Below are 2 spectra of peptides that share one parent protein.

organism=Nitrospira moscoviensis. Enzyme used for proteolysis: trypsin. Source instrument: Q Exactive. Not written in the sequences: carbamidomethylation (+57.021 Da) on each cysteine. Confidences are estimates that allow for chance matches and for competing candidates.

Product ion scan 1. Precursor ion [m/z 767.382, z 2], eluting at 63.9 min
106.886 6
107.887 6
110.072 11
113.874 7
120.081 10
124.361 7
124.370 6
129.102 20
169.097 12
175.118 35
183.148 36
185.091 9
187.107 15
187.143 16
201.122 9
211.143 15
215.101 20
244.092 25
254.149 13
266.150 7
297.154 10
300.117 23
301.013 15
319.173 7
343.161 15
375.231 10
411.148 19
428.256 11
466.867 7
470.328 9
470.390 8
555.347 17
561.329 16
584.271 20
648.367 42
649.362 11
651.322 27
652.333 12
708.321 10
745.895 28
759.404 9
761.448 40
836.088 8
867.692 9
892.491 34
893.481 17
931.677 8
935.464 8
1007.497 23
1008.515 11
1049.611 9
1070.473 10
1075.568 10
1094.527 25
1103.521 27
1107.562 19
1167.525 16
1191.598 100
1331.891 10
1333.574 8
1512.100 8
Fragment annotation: 175.118 -> y1 +R, 375.231 -> y3 +TV, 561.329 -> y5 +SV, 648.367 -> y6 +S, 761.448 -> y7 +L, 892.491 -> y8 +M, 1191.598 -> y11 +PSD, 215.101 -> b2 +VD, 343.161 -> b3 +Q, 651.322 -> y12-H2O^2, 187.107 -> a2, 300.117 -> int(PSD)
Possible identities: {"VDQPSDMLSSVTVR": "99%"}

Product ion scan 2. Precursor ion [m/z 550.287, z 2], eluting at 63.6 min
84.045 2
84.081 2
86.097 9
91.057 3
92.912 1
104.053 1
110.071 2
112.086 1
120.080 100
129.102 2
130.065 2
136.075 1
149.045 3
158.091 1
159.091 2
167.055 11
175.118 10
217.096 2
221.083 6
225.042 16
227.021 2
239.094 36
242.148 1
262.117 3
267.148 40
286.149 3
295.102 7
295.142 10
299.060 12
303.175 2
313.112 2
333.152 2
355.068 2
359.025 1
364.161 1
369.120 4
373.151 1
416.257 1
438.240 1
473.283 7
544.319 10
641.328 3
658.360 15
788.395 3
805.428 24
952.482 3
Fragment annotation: 175.118 -> y1 +R, 303.175 -> y2 +Q, 416.257 -> y3 +L, 473.283 -> y4 +G, 544.319 -> y5 +A, 658.360 -> y6 +N, 805.428 -> y7 +F, 295.142 -> b2 +FF, 158.091 -> y1-NH3, 286.149 -> y2-NH3, 641.328 -> y6-NH3, 788.395 -> y7-NH3, 267.148 -> a2, 242.148 -> int(LQ), 262.117 -> int(FN), 333.152 -> int(FNA), 84.045 -> imm Q-NH3, 86.097 -> imm L/I, 112.086 -> imm R-NH3, 120.080 -> imm F
Possible identities: {"FFFNAGLQR": "99%"}

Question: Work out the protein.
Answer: RNA polymerase, sigma-54 (Sigma N) factor (rpoN, A0A0K2G9L8).

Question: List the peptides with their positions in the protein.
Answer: FFFNAGLQR (424-432), VDQPSDMLSSVTVR (433-446).

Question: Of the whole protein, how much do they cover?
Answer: Coverage 5% (23/502 residues).